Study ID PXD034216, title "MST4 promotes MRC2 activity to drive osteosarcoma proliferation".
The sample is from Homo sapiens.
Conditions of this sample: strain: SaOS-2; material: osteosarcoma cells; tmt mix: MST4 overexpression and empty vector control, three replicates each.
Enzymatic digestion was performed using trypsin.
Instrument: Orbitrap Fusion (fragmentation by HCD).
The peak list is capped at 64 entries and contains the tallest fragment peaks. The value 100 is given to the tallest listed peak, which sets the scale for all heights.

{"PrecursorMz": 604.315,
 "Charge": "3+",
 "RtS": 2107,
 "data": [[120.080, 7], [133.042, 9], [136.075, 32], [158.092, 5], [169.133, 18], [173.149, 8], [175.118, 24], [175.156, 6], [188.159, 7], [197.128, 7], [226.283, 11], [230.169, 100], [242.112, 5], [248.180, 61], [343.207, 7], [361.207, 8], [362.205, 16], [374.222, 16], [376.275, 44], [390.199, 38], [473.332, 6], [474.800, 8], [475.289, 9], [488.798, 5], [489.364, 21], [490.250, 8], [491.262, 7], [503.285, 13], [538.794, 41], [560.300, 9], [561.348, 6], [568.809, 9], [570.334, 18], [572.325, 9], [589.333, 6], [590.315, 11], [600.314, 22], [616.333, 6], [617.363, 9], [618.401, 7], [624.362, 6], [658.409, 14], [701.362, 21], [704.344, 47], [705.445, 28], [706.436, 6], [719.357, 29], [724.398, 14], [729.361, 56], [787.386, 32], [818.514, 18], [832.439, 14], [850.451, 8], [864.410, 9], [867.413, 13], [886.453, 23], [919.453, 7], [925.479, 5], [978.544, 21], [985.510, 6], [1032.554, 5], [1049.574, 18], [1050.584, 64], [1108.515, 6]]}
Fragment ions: tag ion 230.17, b5 729.36, y7 787.39, y13 2+ 719.36, y1 175.12, y8 886.45, b4 600.31, a5 701.36, y5 570.33, b2 374.22, a4 572.33, immonium C(cam) 133.04, b7 925.48, y1-NH3 158.09
Interpretation: [+229.1629]-GSPEEPVVGC[+57.0215]PLGQR (high)
Molecular formula: C74[13C]4H128N21[15N]O25S | Theoretical neutral mass: 1809.9246 Da | Share of listed intensity explained: 33% | From protein: PWWP domain-containing DNA repair factor 3A (PWWP3A, Q2TAK8) | Protein positions: 539-553 | Measured neutral mass: 1809.923 Da | Order not fixed by the main ion series: G1-S2, P3-E4, P6-V7, G9-C10, P11-Q14